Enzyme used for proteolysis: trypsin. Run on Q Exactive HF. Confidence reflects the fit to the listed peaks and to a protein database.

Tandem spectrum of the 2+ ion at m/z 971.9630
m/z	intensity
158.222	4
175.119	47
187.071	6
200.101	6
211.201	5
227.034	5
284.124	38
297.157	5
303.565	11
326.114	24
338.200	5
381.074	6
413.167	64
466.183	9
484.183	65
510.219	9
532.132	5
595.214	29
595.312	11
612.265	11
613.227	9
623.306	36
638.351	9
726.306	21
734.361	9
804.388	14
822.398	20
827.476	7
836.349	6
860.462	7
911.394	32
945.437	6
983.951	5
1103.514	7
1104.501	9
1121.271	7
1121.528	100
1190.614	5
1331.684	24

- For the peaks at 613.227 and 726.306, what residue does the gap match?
  The step is 113.079; leucine or isoleucine (L/I) has residue mass 113.084 and matches it.

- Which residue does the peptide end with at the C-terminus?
  Arginine, written R.

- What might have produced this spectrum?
  QAPGEEPIPLGQLEASC(triox)R
Assignment confidence: probable, 90%

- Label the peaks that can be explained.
  m/z 175.119: y1
m/z 187.071: internal GE
m/z 200.101: b2
m/z 284.124: internal PGE
m/z 297.157: b3
m/z 326.114: y2
m/z 413.167: internal PGEE
m/z 484.183: y4
m/z 510.219: internal PGEEP
m/z 595.214: y5-H2O
m/z 612.265: b6
m/z 613.227: y5
m/z 623.306: internal PGEEPI
m/z 638.351: internal PLGQLE
m/z 726.306: y6
m/z 804.388: b8-H2O
m/z 822.398: b8
m/z 836.349: y7-H2O
m/z 911.394: y8
m/z 1103.514: y10-H2O
m/z 1104.501: y10-NH3
m/z 1121.528: y10
m/z 1331.684: y12

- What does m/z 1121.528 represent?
  Peak m/z 1121.528 -> y10: the last 10 residues (PLGQLEASCR), charge 1+.

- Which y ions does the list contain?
  y1, y2, y4, y5, y6, y8, y10 and y12.

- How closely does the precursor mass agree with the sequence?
  The mass error is +0.6 ppm, as the calculated m/z is 971.9624.

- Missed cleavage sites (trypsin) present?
  Zero.